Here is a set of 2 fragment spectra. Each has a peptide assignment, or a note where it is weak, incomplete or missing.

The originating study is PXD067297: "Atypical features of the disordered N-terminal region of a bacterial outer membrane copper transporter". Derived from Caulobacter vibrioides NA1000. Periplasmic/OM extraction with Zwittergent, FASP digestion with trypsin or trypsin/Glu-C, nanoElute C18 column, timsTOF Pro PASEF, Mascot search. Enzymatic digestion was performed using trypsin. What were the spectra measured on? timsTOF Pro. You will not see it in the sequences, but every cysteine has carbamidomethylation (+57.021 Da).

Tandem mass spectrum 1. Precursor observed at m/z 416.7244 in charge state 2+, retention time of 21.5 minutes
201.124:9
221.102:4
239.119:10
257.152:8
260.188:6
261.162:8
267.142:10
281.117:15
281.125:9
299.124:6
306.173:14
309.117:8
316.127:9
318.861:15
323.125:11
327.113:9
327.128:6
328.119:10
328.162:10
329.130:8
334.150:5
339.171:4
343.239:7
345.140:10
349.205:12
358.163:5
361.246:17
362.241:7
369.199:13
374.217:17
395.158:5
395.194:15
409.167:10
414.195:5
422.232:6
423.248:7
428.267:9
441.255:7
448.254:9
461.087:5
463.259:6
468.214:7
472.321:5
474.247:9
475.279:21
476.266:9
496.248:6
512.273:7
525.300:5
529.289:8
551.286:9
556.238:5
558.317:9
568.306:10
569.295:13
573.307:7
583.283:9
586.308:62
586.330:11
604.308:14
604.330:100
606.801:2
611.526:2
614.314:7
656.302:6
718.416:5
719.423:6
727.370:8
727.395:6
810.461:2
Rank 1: DLENTLK, fair, 80%
Precursor neutral mass: 831.434 Da
Fragment annotation: 604.330: y5, 475.279: y4, 361.246: y3, 586.330: y5-H2O, 345.140: int(ENT), 201.124: a2, 343.239: y3-H2O, 327.128: int(ENT-H2O), 358.163: b3

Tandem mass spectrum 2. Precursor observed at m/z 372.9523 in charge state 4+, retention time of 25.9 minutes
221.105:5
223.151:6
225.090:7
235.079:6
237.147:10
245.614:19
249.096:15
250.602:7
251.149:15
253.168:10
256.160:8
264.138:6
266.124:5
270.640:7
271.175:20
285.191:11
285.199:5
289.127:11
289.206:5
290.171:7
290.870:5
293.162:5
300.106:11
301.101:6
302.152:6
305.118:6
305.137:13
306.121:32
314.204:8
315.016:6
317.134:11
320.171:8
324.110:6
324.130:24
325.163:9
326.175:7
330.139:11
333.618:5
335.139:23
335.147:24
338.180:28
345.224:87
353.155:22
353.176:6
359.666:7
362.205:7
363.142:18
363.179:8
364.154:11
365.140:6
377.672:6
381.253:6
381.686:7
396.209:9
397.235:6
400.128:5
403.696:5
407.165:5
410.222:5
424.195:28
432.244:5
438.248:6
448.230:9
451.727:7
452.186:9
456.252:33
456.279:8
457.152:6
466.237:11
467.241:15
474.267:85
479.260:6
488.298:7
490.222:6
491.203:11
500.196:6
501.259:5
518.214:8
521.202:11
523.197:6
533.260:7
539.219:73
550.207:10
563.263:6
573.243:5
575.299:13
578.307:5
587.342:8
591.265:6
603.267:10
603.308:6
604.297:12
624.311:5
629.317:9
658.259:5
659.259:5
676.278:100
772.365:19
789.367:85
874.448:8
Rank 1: LHSQHADLLEGIR, firm, 99%
Modifications: none
Calculated monoisotopic mass: 1487.7845 Da
Source protein: ATP synthase subunit alpha (atpA, B8H5I2)
Precursor neutral mass: 1487.780 Da
Fragment annotation: 345.224: y3, 474.267: y4, 789.367: b7, 456.252: y4-H2O, 338.180: b3, 424.195: int(SQHA), 324.130: int(HAD), 335.147: int(HSQ-H2O), 353.155: int(HSQ), 271.175: y2-NH3, 251.149: b2, 575.299: a5, 466.237: b4, 448.230: b4-H2O, 452.186: int(QHAD), 587.342: y5, 320.171: b3-H2O, 451.727: b8²⁺, 302.152: b5²⁺, 603.308: b5